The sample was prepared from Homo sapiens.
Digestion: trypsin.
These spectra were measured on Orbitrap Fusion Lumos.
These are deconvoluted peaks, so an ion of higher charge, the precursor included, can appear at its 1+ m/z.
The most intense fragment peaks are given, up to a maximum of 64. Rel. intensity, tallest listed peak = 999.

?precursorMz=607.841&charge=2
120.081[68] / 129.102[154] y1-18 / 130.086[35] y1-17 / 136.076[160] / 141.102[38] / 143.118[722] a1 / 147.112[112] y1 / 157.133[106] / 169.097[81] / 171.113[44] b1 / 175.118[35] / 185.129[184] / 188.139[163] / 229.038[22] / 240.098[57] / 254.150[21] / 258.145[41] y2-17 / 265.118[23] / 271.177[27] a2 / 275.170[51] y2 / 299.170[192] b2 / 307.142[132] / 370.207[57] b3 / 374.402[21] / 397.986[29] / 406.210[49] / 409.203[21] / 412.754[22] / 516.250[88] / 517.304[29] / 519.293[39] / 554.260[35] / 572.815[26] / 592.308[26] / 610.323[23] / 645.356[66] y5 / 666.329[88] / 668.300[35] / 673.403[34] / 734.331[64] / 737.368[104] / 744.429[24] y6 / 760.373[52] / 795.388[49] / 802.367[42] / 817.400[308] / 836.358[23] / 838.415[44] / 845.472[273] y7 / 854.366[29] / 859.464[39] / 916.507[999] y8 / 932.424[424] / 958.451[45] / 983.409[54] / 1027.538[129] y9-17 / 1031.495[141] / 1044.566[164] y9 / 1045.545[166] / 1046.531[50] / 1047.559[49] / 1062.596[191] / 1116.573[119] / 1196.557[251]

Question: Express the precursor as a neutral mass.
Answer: That works out to 1213.667 Da: (m/z − 1.00728) × 2.

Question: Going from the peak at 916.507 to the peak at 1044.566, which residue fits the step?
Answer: Taking the difference yields 128.059, in agreement with glutamine (Q), residue mass 128.059.

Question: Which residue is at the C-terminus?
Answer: K, lysine.

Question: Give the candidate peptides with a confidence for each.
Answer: [Carbamidomethyl]-LQATVQELQK
Confidence: very likely, 90%

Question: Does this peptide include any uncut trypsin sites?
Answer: No.